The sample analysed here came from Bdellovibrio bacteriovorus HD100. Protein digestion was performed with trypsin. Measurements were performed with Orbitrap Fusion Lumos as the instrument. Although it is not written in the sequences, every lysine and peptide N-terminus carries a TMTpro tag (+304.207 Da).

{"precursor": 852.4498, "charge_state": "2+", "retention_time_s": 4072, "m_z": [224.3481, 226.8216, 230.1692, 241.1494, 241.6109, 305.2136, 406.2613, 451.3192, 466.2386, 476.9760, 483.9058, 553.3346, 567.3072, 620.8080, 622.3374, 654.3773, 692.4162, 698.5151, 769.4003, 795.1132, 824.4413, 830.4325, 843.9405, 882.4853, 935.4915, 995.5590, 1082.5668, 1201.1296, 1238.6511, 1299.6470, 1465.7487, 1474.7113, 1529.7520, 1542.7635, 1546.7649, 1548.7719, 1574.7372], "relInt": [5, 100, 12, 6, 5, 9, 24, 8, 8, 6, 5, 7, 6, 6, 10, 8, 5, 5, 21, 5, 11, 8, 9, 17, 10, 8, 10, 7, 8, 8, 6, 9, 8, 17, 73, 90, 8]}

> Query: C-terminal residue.
R, that is, arginine.

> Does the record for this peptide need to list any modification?
None.

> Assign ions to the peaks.
466.2386 (y(3)); 935.4915 (y(7)); 1082.5668 (y(8)); 406.2613 (b(1)); 622.3374 (b(3)); 769.4003 (b(4)); 882.4853 (b(5)); 995.5590 (b(6)); 1238.6511 (b(8)); 843.9405 (precursor-NH3++); 305.2136 (intact tag)

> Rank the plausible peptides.
TSEFLLNEYQR
Chance of being right: 0.99

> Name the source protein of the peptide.
DUF4423 domain-containing protein (Bd3758, Q6MH07), residues 4 to 14.

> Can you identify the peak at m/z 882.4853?
m/z 882.4853, ion b(5), the first 5 residues (TSEFL), charge 1+.

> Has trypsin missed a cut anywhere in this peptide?
None were missed.